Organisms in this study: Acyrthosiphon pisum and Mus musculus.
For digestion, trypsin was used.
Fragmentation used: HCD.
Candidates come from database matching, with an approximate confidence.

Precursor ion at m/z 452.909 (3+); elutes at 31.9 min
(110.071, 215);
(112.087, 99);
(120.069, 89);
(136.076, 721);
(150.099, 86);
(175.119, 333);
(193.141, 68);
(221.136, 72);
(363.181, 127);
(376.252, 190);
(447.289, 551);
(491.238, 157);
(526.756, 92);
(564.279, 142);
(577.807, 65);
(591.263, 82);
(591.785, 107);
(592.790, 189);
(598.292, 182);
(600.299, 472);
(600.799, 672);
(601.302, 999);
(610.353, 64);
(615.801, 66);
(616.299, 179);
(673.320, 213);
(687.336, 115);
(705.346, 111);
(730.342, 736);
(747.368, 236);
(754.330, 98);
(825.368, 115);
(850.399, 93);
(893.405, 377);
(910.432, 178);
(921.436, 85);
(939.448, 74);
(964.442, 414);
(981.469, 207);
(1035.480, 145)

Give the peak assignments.
- R-NH3 immonium, 112.09
- Y immonium, 136.08
- y1, 175.12
- y3, 363.18
- b1, 376.25
- b2, 447.29
- y10++, 491.24
- b3, 610.35
- y6-NH3, 616.30
- y7-NH3, 673.32
- y8-NH3, 730.34
- y8, 747.37
- y9-NH3, 893.41
- y9, 910.43
- y10-NH3, 964.44
- y10, 981.47

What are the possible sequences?
[TMTpro]-AAYGGGGRGMR (high)

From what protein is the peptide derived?
Pyruvate carboxylase, mitochondrial (Pc, Q05920, Mus musculus), residues 195 to 205; number of other genes with the same peptide: 1.

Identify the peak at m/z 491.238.
The peak at m/z 491.238 is assigned to y10++, which represents the last 10 residues (AYGGGGRGMR), charge 2+.

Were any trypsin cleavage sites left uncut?
missed=1; after R8.